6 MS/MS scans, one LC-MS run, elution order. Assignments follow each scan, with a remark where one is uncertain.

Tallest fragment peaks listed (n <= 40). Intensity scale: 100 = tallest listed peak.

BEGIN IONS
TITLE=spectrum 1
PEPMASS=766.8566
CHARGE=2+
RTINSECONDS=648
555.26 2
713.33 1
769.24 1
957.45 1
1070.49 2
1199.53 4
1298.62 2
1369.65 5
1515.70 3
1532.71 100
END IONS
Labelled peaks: prec (1532.71), y12 (1369.65), y10 (1199.53), y9 (1070.49), y11 (1298.62), y4 (555.26), y6 (713.33)
Top candidate: YAVENDKGTC[Propionamide]SFK, very low

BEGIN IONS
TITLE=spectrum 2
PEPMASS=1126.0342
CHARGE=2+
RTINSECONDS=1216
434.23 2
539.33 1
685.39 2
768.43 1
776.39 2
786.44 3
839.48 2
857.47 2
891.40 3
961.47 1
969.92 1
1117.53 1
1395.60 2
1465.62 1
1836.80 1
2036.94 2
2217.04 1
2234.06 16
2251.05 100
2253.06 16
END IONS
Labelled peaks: prec (2251.05), y9 (891.40), b8 (786.44), b7 (685.39), y21 (2036.94), b9 (857.47), y4 (434.23), b8-H2O (768.43), y15 (1465.62), y19 (1836.80)
Top candidate: LTVTAAQTANSC[Carbamidomethyl]AADGN[Deamidated]GIADTK, fairly high
Chemical formula: C90H151N27O38S
Mass error: +4.6 ppm

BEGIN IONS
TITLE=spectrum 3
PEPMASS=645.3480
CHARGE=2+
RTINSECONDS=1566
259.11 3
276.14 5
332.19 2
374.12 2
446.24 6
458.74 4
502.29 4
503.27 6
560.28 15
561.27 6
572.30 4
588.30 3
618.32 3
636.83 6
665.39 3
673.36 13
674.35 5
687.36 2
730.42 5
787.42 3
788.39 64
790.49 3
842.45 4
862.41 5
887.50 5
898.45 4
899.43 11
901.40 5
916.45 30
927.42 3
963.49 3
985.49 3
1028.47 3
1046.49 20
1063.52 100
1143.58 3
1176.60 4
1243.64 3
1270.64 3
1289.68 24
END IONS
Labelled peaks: y9 (1063.52), y7 (788.39), y8 (916.45), prec (1289.68), y9-NH3 (1046.49), y5 (560.28), y6 (673.36), y8-NH3 (899.43), y4 (446.24), prec-NH3++ (636.83), b6 (730.42), y10 (1176.60), b10 (1143.58), y3 (332.19)
Top candidate: LLFQN[Deamidated]INNNAK, fairly high
Chemical formula: C57H92N16O18
Mass error: +3.0 ppm
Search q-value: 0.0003

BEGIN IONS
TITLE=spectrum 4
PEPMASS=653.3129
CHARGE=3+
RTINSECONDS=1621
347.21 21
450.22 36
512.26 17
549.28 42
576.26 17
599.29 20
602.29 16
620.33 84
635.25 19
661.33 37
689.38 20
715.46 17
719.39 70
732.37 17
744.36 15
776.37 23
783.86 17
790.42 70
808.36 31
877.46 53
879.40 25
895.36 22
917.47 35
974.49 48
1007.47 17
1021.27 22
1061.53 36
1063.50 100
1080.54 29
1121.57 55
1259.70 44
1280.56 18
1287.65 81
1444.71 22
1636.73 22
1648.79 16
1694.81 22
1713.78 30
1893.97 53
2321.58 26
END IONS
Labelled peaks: y6 (620.33), y7 (719.39), y8 (790.42), y9 (877.46), y5 (549.28), b8 (661.33), y4 (450.22), y10-H2O (1061.53), b9 (808.36), b10 (879.40), y17-H2O (1636.73), b16-CH4SO (1444.71), y12-NH3 (1280.56), y16-NH3++ (783.86), b9-CH4SO (744.36)
Top candidate: VFGAGATGM[Oxidation]AW[Oxidation]SAVAVSESK, low

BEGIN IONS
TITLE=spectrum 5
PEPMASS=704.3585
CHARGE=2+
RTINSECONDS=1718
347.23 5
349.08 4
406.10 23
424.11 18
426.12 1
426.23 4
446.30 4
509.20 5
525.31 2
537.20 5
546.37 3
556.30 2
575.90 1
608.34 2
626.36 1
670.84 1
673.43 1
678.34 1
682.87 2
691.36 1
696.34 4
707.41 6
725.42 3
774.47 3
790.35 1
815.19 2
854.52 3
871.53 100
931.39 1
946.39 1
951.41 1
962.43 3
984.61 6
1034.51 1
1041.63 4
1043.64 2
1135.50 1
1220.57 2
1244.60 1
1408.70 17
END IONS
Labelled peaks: y8 (871.53), b4-H2O (406.10), b4 (424.11), y9 (984.61), a5 (509.20), y3 (347.23), b5 (537.20), int PTQV (426.23), y10 (1041.63), y4 (446.30), b3-H2O (349.08), b9 (962.43), y7 (774.47), b12-NH3 (1244.60), y6 (673.43), int PTQVVT (626.36)
Top candidate: C[Trioxidation]QSGLPTQVVTVK, fairly high
Chemical formula: C58H102N16O22S
Mass error: -3.6 ppm

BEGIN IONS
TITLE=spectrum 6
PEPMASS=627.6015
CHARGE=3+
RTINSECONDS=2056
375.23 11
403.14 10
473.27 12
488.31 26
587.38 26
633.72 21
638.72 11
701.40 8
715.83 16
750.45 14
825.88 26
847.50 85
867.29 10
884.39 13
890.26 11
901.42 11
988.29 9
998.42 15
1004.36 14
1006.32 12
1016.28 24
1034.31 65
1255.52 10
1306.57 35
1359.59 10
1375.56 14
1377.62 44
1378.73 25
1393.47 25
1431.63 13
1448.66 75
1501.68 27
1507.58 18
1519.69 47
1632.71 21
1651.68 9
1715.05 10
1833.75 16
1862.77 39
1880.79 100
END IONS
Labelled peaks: y7 (847.50), y4 (488.31), y5 (587.38), y6 (750.45), int PYVI (473.27), y3 (375.23)
Top candidate: DDM[Oxidation]AAAFGSNPYVIVEK + a calcium ion in place of two protons (+37.947 Da) (site open), low

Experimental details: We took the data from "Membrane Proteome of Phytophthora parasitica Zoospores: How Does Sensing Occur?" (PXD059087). organism=Phytophthora nicotianae. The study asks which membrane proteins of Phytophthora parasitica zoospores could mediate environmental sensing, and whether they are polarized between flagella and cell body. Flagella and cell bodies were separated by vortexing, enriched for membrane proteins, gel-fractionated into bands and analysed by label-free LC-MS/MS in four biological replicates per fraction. Sample conditions: material: zoospore cell body membrane fraction; time: zoospore stage; medium: V8 liquid medium, then 2% water agar for 7 days, zoospores released in water; extract: membrane-enriched (Mem-PER), SDS-PAGE gel band in-gel tryptic digest. The proteins underwent trypsin digestion. Data were collected on timsTOF Pro.